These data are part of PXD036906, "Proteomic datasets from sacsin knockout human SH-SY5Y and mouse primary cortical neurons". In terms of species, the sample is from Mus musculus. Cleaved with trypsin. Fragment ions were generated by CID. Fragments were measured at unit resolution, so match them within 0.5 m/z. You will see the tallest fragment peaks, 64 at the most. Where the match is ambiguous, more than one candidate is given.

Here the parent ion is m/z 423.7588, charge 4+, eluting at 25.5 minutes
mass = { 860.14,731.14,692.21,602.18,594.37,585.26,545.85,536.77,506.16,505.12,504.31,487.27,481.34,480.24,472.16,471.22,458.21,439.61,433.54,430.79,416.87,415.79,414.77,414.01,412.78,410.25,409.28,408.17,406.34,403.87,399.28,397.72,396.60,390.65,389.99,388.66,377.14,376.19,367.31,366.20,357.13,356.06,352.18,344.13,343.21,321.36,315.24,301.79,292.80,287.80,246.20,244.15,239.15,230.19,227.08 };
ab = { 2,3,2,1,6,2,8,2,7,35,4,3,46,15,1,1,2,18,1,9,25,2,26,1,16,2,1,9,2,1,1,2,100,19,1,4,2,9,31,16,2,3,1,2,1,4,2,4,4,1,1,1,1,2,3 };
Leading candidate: (tmt)-SSTPEEVK(tmt)K(tmt), high, 99%
Modified residues: a TMT 6/10/11-plex tag on the N-terminus, a TMT 6/10/11-plex tag on K8 and a TMT 6/10/11-plex tag on K9
Elemental formula: C66[13C]12H133N14[15N]3O23
Theoretical neutral mass: 1691.0074 Da
Precursor error: -0.8 ppm
Matched intensity: 72%
Precursor neutral mass: 1691.006 Da
Order taken from the database: S1-T3
Labelled peaks:
y1 376.19
y2^2 367.31
y3^2 416.87
y4^2 481.34
y5^2 545.85
y6^2 594.37
y6^3 396.60
b3 505.12
b4^2 301.79
b5 731.14
b5^2 366.20
b6^2 430.79
b7^2 480.24
y5-18^2 536.77
y6-18^3 390.65
b3-18 487.27
y1+i 377.14
b3+i 506.16